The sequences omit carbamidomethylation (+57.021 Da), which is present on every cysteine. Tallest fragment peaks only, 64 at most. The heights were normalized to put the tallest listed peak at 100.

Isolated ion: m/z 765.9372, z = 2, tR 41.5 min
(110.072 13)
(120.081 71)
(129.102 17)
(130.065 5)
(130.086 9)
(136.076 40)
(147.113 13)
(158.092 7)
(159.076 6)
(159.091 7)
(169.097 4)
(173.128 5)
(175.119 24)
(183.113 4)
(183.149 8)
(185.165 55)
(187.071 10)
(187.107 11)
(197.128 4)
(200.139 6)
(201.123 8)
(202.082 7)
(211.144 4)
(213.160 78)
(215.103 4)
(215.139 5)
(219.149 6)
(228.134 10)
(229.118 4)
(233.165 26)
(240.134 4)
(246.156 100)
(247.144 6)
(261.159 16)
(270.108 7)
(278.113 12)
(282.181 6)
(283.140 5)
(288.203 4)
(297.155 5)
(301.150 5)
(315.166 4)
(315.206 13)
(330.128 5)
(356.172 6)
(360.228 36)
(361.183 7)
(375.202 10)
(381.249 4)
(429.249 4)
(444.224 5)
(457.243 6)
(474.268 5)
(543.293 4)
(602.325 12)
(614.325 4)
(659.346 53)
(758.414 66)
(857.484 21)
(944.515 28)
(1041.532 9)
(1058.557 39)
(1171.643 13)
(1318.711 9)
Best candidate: LVFLNSVVGGAIDAR - 99%
Mods: none
Precursor mass error: +2.1 ppm
Cleavages seen: 12 of 14
Measured neutral mass: 1529.860 Da
Residues the ladder does not order: L1-V2, G10-A11
Ion assignments:
y2 246.156
b2 213.160
immonium F 120.081
y8 758.414
a2 185.165
y7 659.346
y11 1058.557
b3 360.228
y10 944.515
int FL-CO 233.165
y1 175.119
y9 857.484
int FL 261.159
y12 1171.643
y6 602.325
int SV 187.107
int LN 228.134
int FLN 375.202
int DA 187.071
y13 1318.711
y11-NH3 1041.532
int ID-CO 201.123
y3 361.183
int NS 202.082
y1-NH3 158.092
int VF 247.144
int LN-CO 200.139
int VF-CO 219.149
int DA-CO 159.076
y4-NH3 457.243
int NSV 301.150
int LNS-H2O 297.155
int NSV-H2O 283.140
y4 474.268
int SV-H2O 169.097
int ID 229.118
y9++ 429.249
int LNS 315.166

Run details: Peptides were generated by digestion with trypsin. Instrument used: Q Exactive. Fragmentation used: HCD.